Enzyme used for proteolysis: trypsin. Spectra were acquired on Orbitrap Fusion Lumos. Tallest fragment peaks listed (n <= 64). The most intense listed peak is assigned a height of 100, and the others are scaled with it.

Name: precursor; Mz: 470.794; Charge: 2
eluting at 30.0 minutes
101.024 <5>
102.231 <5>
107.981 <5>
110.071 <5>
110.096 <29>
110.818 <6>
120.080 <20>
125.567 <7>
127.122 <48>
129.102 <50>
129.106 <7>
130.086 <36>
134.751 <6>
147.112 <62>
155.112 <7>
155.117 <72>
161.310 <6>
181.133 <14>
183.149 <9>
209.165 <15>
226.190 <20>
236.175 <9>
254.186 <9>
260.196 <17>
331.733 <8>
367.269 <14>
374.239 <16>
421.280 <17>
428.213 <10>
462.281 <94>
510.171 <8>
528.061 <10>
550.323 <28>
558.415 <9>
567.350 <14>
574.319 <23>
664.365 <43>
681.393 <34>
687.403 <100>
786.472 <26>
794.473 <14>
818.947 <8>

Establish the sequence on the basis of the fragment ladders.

The precursor is at m/z 470.794, its charge is 2+, and its neutral mass is 939.573 Da.

The y ions, taken from the C-terminus, build up from water plus a proton (19.018):
y1 147.112: +128.094 = K
y2 260.196: +113.084 = L/I
y3 374.239: +114.043 = N
y5 574.319: +200.080 = a mass that would fit A + E
y6 687.403: +113.084 = L/I
y7 786.472: +99.069 = V
Beyond the last y ion, up to the whole peptide (MH+): 154.11 = K with the terminal +26.02

The b series is read from the N-terminus and starts from a proton (1.007):
b1 155.117: +154.110 = K with the terminal +26.02
b2 254.186: +99.069 = V
b3 367.269: +113.083 = L/I
b5 567.350: +200.081 = a mass that would fit A + E
b6 681.393: +114.043 = N
b7 794.473: +113.080 = L/I
From: last b ion; to: whole peptide (MH+ - H2O); difference: 128.10 = K

From these steps alone: (+26)-KVL[gap 200.081]NLK. Leu and Ile weigh the same, so both are written L.

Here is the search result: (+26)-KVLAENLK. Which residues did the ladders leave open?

200.081 = AE (calculated 200.080)
The whole peptide comes to 939.575 Da, against 939.573 measured.

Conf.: 90%
What each peak is:
a1: 127.122
y1-H2O: 129.102
y1-NH3: 130.086
y1: 147.112
b1: 155.117
a2: 226.190
b2-H2O: 236.175
b2: 254.186
y2: 260.196
b3: 367.269
y3: 374.239
b4-NH3: 421.280
internal LAEN: 428.213
p-NH3++: 462.281
b5-NH3: 550.323
b5: 567.350
y5: 574.319
b6-NH3: 664.365
b6: 681.393
y6: 687.403
y7: 786.472
b7: 794.473